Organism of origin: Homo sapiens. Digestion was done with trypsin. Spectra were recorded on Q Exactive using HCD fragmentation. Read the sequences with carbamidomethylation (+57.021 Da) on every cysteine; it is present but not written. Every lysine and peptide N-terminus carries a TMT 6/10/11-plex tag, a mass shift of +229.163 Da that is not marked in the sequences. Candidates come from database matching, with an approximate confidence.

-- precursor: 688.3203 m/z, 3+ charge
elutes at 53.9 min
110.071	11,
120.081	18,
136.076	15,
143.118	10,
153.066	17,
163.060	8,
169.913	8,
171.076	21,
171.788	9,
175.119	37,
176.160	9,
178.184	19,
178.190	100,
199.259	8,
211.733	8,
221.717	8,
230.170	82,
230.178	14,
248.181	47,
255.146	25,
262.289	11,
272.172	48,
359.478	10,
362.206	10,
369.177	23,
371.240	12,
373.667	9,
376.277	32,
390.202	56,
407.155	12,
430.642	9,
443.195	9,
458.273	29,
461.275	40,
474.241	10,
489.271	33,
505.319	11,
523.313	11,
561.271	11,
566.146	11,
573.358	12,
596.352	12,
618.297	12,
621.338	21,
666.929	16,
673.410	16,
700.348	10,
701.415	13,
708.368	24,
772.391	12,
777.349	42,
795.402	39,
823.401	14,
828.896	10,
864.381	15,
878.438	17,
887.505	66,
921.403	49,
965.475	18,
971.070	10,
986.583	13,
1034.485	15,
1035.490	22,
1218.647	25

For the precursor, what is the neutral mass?
Mass (neutral) 2061.939 Da, computed as (m/z − 1.00728) × 3.

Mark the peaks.
230.17 → intact tag
921.40 → b7
272.17 → y2
777.35 → b5
795.40 → y7
175.12 → y1
458.27 → y4
255.15 → y2-17
708.37 → y6
621.34 → y5
965.48 → y9-64
878.44 → y8-64
864.38 → b6
1034.49 → b8
136.08 → imm(Y)
371.24 → y3
561.27 → b3
474.24 → b2

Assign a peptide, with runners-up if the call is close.
DESTDSGLSM(ox)SSYSVPR
Probability correct: 0.99
Alternatives: nothing close

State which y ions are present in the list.
y1, y2, y3, y4, y5, y6 and y7.

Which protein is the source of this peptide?
Transcriptional coactivator YAP1 (YAP1, P46937), residues 395 to 411.

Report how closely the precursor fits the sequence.
Calculation gives m/z 688.3194, hence an error of +1.3 ppm.

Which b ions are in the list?
b2, b3, b5, b6, b7 and b8.